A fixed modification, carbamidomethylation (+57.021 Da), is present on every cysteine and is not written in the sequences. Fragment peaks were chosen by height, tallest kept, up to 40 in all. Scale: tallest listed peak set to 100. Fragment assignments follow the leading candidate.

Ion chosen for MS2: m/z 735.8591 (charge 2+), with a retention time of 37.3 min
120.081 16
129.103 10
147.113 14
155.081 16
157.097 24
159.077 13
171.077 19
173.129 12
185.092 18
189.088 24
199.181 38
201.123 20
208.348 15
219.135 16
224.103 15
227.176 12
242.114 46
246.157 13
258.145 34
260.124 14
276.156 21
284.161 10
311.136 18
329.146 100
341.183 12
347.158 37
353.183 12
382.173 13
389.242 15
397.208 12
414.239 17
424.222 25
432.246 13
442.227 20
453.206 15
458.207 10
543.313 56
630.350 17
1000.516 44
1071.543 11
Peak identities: 129.10: y1-H2O, 147.11: y1, 155.08: internal-PG, 157.10: a2, 159.08: internal-SA, 173.13: internal-LS-CO, 185.09: b2, 201.12: internal-LS, 224.10: b3-H2O, 242.11: b3, 258.15: y2-H2O, 276.16: y2, 311.14: b4-H2O, 329.15: b4, 382.17: b5-H2O, 389.24: y3, 397.21: internal-PGIE, 453.21: b6-H2O, 458.21: internal-PCLS, 543.31: y5, 630.35: y6, 1000.52: y9, 1071.54: y10
Potential peptides:
#1 SPGSAAPCLSPGIEK - strong, 90%
Mods: only the fixed ones
Elemental formula: C62H103N17O22S
Calculated monoisotopic mass: 1469.7184 Da
Error: -10.0 ppm
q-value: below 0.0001
Protein match: Trafficking protein particle complex 12 (TRAPPC12, A0ABI7VQ63)
Position in protein: 328-342
Order not shown by the fragments: S1-P2, P7-L9, P11-G12

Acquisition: The sample was obtained from Felis catus. The sample: material: brain tissue; health: healthy. The protease used was trypsin. Tandem mass spectra were obtained on Q Exactive HF by means of HCD fragmentation.